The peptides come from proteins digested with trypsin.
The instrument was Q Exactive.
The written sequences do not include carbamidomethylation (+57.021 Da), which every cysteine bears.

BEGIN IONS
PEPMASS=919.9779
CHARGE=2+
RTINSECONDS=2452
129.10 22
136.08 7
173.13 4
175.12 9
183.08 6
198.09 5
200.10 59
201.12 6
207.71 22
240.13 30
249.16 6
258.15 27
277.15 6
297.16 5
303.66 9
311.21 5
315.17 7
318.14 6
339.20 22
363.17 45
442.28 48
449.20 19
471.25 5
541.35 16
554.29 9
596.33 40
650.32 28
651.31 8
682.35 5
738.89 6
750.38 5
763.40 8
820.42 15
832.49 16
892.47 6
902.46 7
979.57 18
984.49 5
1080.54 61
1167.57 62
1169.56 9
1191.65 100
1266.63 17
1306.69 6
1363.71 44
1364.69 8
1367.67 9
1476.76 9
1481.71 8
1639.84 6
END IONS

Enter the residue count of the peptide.
Number of residues: 16.

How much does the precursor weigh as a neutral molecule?
Taking the proton mass 1.00728 off the m/z and then multiplying by 2 gives 1837.941 Da.

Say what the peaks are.
175.12 y1+ +R; 442.28 y4+ +PVA; 541.35 y5+ +V; 832.49 y7+ +YK; 979.57 y8+ +F; 1191.65 y10+ +PD; 596.33 y10++; 1306.69 y11+ +D; 1363.71 y12+ +G; 682.35 y12++; 1476.76 y13+ +L; 738.89 y13++; 1639.84 y14+ +Y; 820.42 y14++; 200.10 b2+ +AQ; 363.17 b3+ +Y; 183.08 b2-NH3+; 249.16 YL-CO internal; 277.15 YL internal; 449.20 YLGD internal; 651.31 PDFYK internal; 750.38 PDFYKV internal; 136.08 imm(Y)

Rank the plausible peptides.
AQYLGDPDFYKVPVAR (0.99)
Probably mixed in: GVTVNTVSPGYIGTDMVK, 2+, precursor 919.48. Ions: 258.15 b3+; 650.32 y6+; 763.40 y7+; 1080.54 y10+; 1167.57 y11+